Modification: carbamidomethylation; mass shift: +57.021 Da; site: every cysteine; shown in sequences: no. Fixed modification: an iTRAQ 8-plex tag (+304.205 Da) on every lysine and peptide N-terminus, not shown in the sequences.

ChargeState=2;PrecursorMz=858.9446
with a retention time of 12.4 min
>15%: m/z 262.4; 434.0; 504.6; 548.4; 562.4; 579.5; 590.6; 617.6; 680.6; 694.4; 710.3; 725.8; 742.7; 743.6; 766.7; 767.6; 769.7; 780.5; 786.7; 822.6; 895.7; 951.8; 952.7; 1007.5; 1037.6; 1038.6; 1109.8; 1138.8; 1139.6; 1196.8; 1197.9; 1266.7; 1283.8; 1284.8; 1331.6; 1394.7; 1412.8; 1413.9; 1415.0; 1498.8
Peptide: ESSASEGADQK
Probability: 0.99
Calculated mass: 1715.8787 Da
Precursor mass error: -2.4 ppm
Matched intensity: 42%
Bonds covered: 9 of 10
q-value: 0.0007
Observed mass: 1715.875 Da
Stretches of unproven order: G7-A8
Peak assignments: 579.5 y2 | 590.6 b3-H2O | 694.4 y3 | 766.7 b5 | 822.6 y5 | 895.7 b6 | 951.8 y6 | 1038.6 y7 | 1109.8 y8 | 1138.8 b9 | 1139.6 b9 M+1 | 1196.8 y9 | 1266.7 b10 | 1283.8 y10 | 1284.8 y10 M+1

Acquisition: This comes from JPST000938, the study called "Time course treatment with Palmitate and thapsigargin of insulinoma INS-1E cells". Sample: Rattus rattus. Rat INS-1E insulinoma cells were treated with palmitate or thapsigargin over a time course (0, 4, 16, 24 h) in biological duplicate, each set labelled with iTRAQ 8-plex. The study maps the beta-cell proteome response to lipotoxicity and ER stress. Sample details: material: INS-1E insulinoma cells; strain: INS-1E. Proteins were digested with trypsin. Spectra were acquired by CID fragmentation; the instrument was LTQ Orbitrap Velos. Fragment tolerance: 0.5 m/z.